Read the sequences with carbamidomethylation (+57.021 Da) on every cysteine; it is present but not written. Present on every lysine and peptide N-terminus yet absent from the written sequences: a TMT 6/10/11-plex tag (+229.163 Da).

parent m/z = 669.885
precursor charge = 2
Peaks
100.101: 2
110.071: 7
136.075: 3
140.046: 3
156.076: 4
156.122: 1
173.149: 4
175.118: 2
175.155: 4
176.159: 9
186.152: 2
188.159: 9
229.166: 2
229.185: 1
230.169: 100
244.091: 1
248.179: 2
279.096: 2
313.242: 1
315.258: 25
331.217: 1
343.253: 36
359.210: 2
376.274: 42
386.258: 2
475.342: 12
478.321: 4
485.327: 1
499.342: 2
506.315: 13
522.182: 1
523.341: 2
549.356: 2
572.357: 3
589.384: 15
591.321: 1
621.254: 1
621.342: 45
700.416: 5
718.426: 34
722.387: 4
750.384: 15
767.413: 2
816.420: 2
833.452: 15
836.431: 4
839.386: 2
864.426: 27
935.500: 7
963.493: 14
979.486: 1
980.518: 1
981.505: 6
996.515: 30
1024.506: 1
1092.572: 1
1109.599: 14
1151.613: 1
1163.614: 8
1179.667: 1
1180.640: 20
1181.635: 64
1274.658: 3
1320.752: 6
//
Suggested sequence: LYDENVK
Confidence: 0.99
PTMs: only the fixed ones | Formula: C55[13C]8H101N11[15N]2O18 | Share of listed intensity explained: 70% | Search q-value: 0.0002 | From protein: Alpha-mannosidase (NEMVEDRAFT_v1g244860, A7SFA1) | Position in protein: 262-268 | Protein's organism: Nematostella vectensis | Residues the ladder does not order: none
Identified fragments: 136.075 = imm(Y); 230.169 = intact tag; 244.091 = int EN; 279.096 = int YD; 315.258 = a1; 343.253 = b1; 376.274 = y1; 475.342 = y2; 478.321 = a2; 506.315 = b2; 522.182 = int YDEN; 572.357 = y3-NH3; 589.384 = y3; 621.342 = b3; 700.416 = y4-H2O; 718.426 = y4; 722.387 = a4; 750.384 = b4; 816.420 = y5-NH3; 833.452 = y5; 836.431 = a5; 864.426 = b5; 935.500 = a6; 963.493 = b6; 979.486 = y6-NH3; 996.515 = y6

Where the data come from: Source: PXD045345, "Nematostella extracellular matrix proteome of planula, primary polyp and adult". Species of origin: Nematostella vectensis. The study defines the extracellular matrix proteome (matrisome) of the sea anemone Nematostella vectensis and how it changes across life stages. Decellularized mesoglea from planula larvae (3 dpf), primary polyps (10 dpf) and adults was analysed in biological triplicates by TMT9plex quantitative proteomics with high pH fractionation. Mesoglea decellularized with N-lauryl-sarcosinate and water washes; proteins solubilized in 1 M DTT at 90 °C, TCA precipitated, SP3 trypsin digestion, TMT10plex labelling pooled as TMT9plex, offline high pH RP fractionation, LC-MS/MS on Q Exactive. Sample details: material: decellularized mesoglea (extracellular matrix). Digestion enzyme: trypsin. Mass spectrometer used: Q Exactive.